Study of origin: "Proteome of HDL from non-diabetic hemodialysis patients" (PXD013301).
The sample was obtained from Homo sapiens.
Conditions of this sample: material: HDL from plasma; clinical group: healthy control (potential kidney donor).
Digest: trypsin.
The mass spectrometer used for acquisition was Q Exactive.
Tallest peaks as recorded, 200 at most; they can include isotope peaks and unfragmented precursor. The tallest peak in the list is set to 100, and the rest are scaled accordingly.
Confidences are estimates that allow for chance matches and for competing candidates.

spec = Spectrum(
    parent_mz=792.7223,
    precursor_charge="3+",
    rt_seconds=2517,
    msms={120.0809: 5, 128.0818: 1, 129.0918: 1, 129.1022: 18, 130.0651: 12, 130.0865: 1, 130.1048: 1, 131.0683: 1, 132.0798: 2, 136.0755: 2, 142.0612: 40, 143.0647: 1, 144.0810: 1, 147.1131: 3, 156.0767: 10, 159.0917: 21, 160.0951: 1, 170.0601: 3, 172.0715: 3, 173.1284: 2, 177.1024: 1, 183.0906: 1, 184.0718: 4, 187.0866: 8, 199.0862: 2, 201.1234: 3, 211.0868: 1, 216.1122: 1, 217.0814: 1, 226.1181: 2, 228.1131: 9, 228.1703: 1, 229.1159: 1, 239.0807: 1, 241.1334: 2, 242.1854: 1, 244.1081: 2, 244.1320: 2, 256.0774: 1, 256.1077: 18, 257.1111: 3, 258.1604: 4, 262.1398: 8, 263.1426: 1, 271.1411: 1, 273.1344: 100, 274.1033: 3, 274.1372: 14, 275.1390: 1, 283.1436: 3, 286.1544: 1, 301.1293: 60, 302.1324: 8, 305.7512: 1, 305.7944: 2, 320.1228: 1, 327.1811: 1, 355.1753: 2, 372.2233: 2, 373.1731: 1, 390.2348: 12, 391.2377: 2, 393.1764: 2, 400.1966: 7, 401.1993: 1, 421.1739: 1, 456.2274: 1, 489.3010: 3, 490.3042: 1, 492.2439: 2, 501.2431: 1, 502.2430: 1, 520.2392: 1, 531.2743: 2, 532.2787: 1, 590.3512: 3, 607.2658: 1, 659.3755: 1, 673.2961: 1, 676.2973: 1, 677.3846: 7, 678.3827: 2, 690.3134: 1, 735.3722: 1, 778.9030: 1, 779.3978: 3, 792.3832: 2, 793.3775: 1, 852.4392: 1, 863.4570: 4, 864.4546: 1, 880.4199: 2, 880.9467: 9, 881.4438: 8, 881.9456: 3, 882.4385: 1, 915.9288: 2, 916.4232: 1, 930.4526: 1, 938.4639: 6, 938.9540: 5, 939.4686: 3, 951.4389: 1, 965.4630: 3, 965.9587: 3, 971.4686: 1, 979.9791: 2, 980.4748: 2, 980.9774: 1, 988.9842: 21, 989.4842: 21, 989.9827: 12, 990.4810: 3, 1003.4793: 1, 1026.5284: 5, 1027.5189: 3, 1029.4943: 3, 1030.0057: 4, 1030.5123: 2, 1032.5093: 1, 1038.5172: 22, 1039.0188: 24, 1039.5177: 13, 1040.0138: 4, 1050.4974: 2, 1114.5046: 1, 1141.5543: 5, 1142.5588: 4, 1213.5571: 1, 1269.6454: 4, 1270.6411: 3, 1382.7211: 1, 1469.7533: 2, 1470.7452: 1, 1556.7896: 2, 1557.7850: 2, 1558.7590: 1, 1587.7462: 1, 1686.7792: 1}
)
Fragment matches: y1 at 147.1131, y2 at 262.1398, y3 at 390.2348, y4 at 489.3010, y5 at 590.3512, y6 at 677.3846, y7 at 863.4570, y8 at 1026.5284, y9 at 1141.5543, y10 at 1269.6454, y11 at 1382.7211, y12 at 1469.7533, y13 at 1556.7896, y13²⁺ at 778.9030, y14²⁺ at 852.4392, y15²⁺ at 880.9467, y16²⁺ at 938.4639, y17²⁺ at 988.9842, y18²⁺ at 1038.5172, b2 at 301.1293, b3 at 400.1966, b4 at 501.2431, b6 at 673.2961, y1-H2O at 129.1022, y1-NH3 at 130.0865, y2-H2O at 244.1320, y3-H2O at 372.2233, y6-H2O at 659.3755, y17-H2O²⁺ at 979.9791, a2 at 273.1344, int VT-CO at 173.1284, int VT at 201.1234, int TD at 217.0814, int VK at 228.1703, int LK at 242.1854, int WV-CO at 258.1604, int TDG at 274.1033, int WV at 286.1544, int DGF at 320.1228, int VTDG at 373.1731, int TDGF at 421.1739, immonium F at 120.0809, immonium Y at 136.0755, immonium W at 159.0917, y1-H2O M+1 at 130.1048, immonium W M+1 at 160.0951, y2 M+1 at 263.1426, a2 M+1 at 274.1372, a2 M+2 at 275.1390, b2 M+1 at 302.1324, y3 M+1 at 391.2377, b3 M+1 at 401.1993, y4 M+1 at 490.3042, b4 M+1 at 502.2430, y6 M+1 at 678.3827, y7 M+1 at 864.4546, y15²⁺ M+1 at 881.4438, y15²⁺ M+2 at 881.9456, y17-H2O²⁺ M+1 at 980.4748, y17-H2O²⁺ M+2 at 980.9774, y17²⁺ M+1 at 989.4842, y17²⁺ M+2 at 989.9827, y17²⁺ M+3 at 990.4810, y18²⁺ M+1 at 1039.0188, y18²⁺ M+2 at 1039.5177, y18²⁺ M+3 at 1040.0138, y9 M+1 at 1142.5588, y10 M+1 at 1270.6411, y12 M+1 at 1470.7452, y13 M+1 at 1557.7850
Peptide: (cam)-GWVTDGFSSLKDYWSTVKDK
Confidence in the match: fair, 70%
Alternative assignments: none close